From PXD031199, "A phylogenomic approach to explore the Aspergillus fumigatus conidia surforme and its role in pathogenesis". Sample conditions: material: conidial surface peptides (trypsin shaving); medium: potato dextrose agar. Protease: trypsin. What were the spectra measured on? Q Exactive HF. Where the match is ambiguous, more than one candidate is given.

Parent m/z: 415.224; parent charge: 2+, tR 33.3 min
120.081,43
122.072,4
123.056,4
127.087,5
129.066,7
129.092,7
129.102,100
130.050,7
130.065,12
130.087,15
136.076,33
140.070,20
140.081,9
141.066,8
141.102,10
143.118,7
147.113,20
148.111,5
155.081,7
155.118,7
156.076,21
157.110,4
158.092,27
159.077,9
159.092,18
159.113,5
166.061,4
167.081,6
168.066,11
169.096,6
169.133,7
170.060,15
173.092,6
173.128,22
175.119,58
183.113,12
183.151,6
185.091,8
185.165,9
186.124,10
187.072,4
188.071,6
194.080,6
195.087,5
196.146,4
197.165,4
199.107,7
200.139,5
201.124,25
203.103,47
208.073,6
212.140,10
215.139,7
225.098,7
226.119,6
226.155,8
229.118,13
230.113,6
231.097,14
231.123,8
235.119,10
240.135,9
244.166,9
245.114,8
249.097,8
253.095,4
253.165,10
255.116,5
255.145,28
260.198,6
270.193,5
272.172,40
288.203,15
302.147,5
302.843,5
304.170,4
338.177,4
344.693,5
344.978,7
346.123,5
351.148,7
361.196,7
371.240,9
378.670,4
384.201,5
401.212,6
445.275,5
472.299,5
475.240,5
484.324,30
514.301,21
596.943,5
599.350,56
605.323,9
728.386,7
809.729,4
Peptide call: TEDLVPR
Reliability: confident
Also possible: n/a
PTMs: none; Molecular formula: C35H60N10O13; Intensity explained: 28%; Backbone bonds with an ion: 6 of 6; Observed mass: 828.433 Da; Stretches of unproven order: none
Peaks accounted for:
175.119  y1 +R
272.172  y2 +P
371.240  y3 +V
484.324  y4 +L
599.350  y5 +D
728.386  y6 +E
231.097  b2 +TE
346.123  b3 +D
157.110  y1-H2O
158.092  y1-NH3
255.145  y2-NH3
203.103  a2